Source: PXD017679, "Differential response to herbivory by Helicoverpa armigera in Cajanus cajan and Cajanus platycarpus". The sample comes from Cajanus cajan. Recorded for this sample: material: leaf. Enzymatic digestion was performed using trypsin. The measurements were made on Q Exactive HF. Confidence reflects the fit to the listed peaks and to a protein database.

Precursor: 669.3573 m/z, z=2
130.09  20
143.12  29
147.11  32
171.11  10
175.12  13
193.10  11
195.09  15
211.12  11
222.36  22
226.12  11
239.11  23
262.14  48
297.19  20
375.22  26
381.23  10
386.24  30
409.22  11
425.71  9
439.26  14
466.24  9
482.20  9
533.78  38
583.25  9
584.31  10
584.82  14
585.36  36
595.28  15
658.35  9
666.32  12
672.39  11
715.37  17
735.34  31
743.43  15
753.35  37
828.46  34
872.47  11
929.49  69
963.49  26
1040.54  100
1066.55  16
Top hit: GITHGEASPLLDK, 99%
Precursor mass error: +1.0 ppm | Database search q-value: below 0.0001 | Residues the ladder does not order: G1-I2
What each peak is: 130.09 [y1-NH3], 143.12 [a2], 147.11 [y1], 171.11 [b2], 195.09 [HG internal], 211.12 [TH-CO internal], 239.11 [TH internal], 262.14 [y2], 375.22 [y3], 381.23 [a4], 409.22 [b4], 425.71 [b9 2+], 439.26 [PLLD internal], 466.24 [b5], 533.78 [y10 2+], 584.31 [y11 2+], 585.36 [y5], 595.28 [b6], 666.32 [b7], 672.39 [y6], 735.34 [b8-H2O], 743.43 [y7], 753.35 [b8], 872.47 [y8], 929.49 [y9], 963.49 [b10], 1066.55 [y10]
Probably co-isolated: AVKPDLGPGISER (2+), giving 175.12 [y1], 658.35 [y6], 715.37 [y7], 828.46 [y8], 1040.54 [y10]